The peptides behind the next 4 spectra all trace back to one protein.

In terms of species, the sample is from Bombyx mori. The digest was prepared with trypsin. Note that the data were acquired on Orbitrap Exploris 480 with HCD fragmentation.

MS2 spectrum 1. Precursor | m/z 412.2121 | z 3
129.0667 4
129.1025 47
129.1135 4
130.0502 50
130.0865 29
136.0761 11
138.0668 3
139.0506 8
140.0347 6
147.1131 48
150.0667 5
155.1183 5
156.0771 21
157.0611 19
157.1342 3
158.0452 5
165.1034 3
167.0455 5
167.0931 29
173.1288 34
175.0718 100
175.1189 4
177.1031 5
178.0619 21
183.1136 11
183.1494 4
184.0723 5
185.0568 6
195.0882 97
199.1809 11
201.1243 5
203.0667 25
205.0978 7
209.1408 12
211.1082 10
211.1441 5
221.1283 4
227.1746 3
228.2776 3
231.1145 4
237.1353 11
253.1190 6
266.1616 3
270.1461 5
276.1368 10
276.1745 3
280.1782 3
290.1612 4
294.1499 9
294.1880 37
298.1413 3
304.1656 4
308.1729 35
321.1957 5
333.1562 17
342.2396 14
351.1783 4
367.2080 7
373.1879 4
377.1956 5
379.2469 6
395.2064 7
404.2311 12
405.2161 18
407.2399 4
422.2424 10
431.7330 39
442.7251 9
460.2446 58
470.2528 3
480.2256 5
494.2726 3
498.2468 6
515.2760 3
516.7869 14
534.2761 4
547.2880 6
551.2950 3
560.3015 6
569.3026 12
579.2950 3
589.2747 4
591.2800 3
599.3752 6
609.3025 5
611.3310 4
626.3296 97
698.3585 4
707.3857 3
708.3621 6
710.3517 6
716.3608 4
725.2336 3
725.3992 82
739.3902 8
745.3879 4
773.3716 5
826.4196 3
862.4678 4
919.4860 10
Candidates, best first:
1. DSLGHVGFQFK - 99%
Ions assigned: 129.10 (y1-H2O), 130.09 (y1-NH3), 147.11 (y1), 167.09 (GH-CO internal), 173.13 (SL-CO internal), 175.07 (a2), 177.10 (GF-CO internal), 183.11 (SL-H2O internal), 185.06 (b2-H2O), 195.09 (GH internal), 201.12 (SL internal), 203.07 (b2), 205.10 (GF internal), 209.14 (HV-CO internal), 237.14 (HV internal), 276.14 (FQ internal), 298.14 (b3-H2O), 304.17 (VGF internal), 308.17 (LGH internal), 333.16 (GFQ internal), 351.18 (GHVG internal), 395.21 (SLGH internal), 404.23 (y3-H2O), 405.22 (y3-NH3), 407.24 (LGHV internal), 422.24 (y3), 431.73 (y7++), 460.24 (y8++), 480.23 (GFQF internal), 516.79 (y9++), 551.30 (y10-H2O++), 560.30 (y10++), 569.30 (y4), 609.30 (b6), 626.33 (y5), 725.40 (y6), 862.47 (y7), 919.49 (y8)

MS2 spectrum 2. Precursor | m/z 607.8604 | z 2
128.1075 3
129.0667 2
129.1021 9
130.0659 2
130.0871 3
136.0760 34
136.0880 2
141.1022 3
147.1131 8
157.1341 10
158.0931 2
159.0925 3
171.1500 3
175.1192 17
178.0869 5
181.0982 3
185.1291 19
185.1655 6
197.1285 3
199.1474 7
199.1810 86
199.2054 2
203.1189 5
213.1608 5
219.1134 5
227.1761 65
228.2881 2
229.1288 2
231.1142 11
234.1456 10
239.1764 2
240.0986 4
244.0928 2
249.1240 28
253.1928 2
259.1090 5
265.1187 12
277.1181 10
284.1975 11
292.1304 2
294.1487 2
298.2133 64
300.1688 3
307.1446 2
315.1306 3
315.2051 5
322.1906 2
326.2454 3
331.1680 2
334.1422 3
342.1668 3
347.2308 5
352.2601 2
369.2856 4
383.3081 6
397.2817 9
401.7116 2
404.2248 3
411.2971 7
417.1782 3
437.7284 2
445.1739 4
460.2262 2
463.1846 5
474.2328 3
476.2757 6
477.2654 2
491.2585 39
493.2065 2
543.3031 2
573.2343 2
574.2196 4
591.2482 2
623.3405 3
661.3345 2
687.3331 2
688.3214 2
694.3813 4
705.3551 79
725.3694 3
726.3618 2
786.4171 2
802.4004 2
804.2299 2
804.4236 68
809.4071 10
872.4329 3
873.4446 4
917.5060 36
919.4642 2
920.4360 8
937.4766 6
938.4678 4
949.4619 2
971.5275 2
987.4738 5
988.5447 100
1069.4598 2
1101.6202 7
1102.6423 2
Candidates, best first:
1. IIALVVDSSAAR - 99%
Ions assigned: 157.13 (IA-CO internal), 158.09 (y1-NH3), 175.12 (y1), 185.13 (IA internal), 185.17 (LV-CO internal), 199.18 (a2), 213.16 (LV internal), 227.18 (b2), 229.13 (y2-NH3), 284.20 (ALV internal), 298.21 (b3), 300.17 (y3-NH3), 397.28 (IALV internal), 404.22 (y4), 411.30 (b4), 474.23 (y5-NH3), 491.26 (y5), 688.32 (y7-NH3), 705.36 (y7), 786.42 (y8-H2O), 804.42 (y8), 917.51 (y9), 988.54 (y10), 1101.62 (y11)

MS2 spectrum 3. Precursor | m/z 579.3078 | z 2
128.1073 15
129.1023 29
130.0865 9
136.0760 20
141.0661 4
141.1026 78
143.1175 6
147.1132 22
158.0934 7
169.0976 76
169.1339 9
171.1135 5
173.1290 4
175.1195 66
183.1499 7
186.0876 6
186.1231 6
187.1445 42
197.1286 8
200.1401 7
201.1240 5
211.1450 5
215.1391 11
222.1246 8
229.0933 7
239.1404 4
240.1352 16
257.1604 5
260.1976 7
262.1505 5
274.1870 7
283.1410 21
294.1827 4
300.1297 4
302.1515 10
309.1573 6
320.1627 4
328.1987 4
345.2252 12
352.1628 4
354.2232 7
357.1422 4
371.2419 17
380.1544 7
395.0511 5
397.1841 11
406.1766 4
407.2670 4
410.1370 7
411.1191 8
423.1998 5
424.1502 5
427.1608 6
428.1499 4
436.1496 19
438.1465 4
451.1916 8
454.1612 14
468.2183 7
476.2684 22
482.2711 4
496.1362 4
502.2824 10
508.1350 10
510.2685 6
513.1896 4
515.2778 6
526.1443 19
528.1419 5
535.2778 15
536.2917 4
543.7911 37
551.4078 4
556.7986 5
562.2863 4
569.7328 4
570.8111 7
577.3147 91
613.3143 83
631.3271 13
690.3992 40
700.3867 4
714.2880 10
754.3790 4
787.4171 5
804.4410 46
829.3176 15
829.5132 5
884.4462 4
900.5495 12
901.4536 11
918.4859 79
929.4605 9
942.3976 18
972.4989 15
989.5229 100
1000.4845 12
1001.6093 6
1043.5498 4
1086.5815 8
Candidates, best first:
1. APANNITMAVR - 99%
Ions assigned: 141.10 (a2), 143.12 (AV-CO internal), 158.09 (y1-NH3), 169.10 (b2), 171.11 (AV internal), 175.12 (y1), 186.09 (AN internal), 187.14 (IT-CO internal), 197.13 (IT-H2O internal), 215.14 (IT internal), 222.12 (b3-H2O), 229.09 (NN internal), 240.14 (b3), 257.16 (y2-NH3), 274.19 (y2), 283.14 (PAN internal), 300.13 (ANN internal), 302.15 (MAV internal), 328.20 (y3-NH3), 345.23 (y3), 397.18 (PANN internal), 451.19 (b5-NH3), 468.22 (b5), 476.27 (y4), 510.27 (PANNI internal), 535.28 (y10-NH3++), 543.79 (y10++), 577.31 (y5), 690.40 (y6), 787.42 (y7-NH3), 804.44 (y7), 901.45 (y8-NH3), 918.49 (y8), 972.50 (y9-NH3), 989.52 (y9), 1086.58 (y10)

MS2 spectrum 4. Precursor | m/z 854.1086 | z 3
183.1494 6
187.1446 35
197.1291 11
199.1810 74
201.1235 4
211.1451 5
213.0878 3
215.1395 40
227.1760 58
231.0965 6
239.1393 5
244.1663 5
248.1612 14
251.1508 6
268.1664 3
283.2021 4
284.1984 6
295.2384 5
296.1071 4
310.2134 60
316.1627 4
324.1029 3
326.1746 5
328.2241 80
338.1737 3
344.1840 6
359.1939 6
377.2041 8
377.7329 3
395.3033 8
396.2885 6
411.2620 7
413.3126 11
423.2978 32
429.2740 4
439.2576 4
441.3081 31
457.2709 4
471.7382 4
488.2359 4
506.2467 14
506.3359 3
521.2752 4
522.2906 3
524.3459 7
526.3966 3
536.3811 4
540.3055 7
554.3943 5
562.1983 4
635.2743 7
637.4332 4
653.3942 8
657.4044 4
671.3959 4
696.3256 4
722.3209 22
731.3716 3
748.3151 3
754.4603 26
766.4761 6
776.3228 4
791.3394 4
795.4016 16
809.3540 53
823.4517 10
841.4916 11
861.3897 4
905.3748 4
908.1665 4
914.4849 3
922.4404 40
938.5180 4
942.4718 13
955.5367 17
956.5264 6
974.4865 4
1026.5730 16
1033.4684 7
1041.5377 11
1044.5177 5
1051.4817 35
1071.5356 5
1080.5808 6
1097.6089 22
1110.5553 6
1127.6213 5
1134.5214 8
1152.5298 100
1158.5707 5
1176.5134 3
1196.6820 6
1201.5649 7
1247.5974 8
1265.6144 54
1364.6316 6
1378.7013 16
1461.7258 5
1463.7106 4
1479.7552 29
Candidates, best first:
1. LHSVDSGVFVC(+57.02)YVAANSPGALAGLR - 99%
Ions assigned: 251.15 (b2), 377.73 (y8++), 471.74 (b9++), 521.28 (b10++), 540.31 (y12-H2O++), 657.40 (y7), 696.33 (b7), 754.46 (y8), 795.40 (b8), 841.49 (y9), 938.52 (y10-NH3), 942.47 (b9), 955.54 (y10), 1026.57 (y11), 1041.54 (b10), 1080.58 (y12-NH3), 1097.61 (y12), 1196.68 (y13), 1201.56 (b11), 1364.63 (b12), 1463.71 (b13)
Looks chimeric with: LITLLTEISSEEETK, 2+, precursor 853.46. Ions: 227.18 (b2), 248.16 (y2), 328.22 (b3), 377.20 (y3), 441.31 (b4), 506.25 (y4), 554.39 (b5), 722.32 (y6), 809.35 (y7), 922.44 (y8), 1051.48 (y9), 1152.53 (y10), 1265.61 (y11), 1378.70 (y12), 1479.76 (y13)

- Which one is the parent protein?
  Syndecan binding protein (732879, Q1HQB3).

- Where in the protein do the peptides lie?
  LHSVDSGVFVCYVAANSPGALAGLR (119-143), APANNITMAVR (171-181), DSLGHVGFQFK (194-204), IIALVVDSSAAR (208-219).

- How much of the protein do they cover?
  59/286 residues (21%).